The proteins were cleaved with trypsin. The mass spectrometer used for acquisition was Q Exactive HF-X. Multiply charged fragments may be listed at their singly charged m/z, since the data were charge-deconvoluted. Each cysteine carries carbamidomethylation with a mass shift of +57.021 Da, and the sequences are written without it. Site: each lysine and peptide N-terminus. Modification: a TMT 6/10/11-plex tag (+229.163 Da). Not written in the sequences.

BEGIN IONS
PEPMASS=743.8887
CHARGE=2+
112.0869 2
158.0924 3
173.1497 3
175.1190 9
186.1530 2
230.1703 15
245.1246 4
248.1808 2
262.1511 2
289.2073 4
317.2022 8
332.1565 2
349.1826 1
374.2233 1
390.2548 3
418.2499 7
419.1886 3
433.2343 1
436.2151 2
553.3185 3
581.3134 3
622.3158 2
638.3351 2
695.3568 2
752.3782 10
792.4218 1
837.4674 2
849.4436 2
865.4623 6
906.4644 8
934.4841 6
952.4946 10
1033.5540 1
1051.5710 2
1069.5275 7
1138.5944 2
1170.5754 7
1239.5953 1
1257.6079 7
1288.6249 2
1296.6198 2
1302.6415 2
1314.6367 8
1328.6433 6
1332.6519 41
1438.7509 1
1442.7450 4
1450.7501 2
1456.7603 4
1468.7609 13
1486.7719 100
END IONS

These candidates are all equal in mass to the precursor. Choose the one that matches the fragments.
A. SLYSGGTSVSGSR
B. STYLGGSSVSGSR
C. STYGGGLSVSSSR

Option: C; peptide: STYGGGLSVSSSR.

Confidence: confident
Fragment annotation:
  1486.7719 p
  230.1703 tag ion
  952.4946 b8
  752.3782 b6
  175.1190 y1
  317.2022 b1
  906.4644 y10
  1069.5275 y11
  1170.5754 y12
  418.2499 b2
  865.4623 b7
  934.4841 b8-H2O
  289.2073 a1
  245.1246 y2-NH3
  390.2548 a2
  581.3134 b3
  158.0924 y1-NH3
  419.1886 y4-NH3
  553.3185 a3
  638.3351 b4
  837.4674 a7
  332.1565 y3-NH3
  849.4436 y9
  695.3568 b5
  436.2151 y4
  622.3158 y6
  1138.5944 b10
  1051.5710 b9
  262.1511 y2
  112.0869 imm R-NH3
  349.1826 y3
  1033.5540 b9-H2O
  792.4218 y8